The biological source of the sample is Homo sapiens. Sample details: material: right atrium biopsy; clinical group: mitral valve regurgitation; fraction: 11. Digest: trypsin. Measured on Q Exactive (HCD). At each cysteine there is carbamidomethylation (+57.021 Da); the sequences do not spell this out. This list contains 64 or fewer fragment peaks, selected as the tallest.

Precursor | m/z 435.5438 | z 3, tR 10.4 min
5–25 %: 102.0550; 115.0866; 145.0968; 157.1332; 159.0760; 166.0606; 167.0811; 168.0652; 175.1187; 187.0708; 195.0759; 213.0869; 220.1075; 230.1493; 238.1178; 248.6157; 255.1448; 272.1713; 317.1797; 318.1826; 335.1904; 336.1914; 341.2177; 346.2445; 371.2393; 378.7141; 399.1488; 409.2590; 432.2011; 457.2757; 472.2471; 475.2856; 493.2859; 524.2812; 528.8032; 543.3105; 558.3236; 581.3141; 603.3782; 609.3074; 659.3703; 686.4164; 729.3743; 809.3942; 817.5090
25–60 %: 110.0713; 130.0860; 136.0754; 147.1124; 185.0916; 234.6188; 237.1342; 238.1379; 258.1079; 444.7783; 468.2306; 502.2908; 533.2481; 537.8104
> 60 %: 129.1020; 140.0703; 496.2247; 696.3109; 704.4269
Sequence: DRSHIYTCPR [0.99]
PTMs: only the fixed ones | Precursor error: +0.3 ppm | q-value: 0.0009 | Residues the ladder does not order: D1-H4
Interpreted peaks:
- immonium H, 110.07
- immonium Y, 136.08
- y1, 175.12
- b4++, 248.62
- y2-NH3, 255.14
- y2, 272.17
- y3, 432.20
- a4, 468.23
- b4, 496.22
- y4, 533.25
- a5, 581.31
- b5, 609.31
- y5, 696.31
- y6, 809.39
Probably mixed in: ETADAITKEAKK [z=3] - y1 147.11, y3 346.24, y4 475.29, y5 603.38, y6 704.43, y7 817.51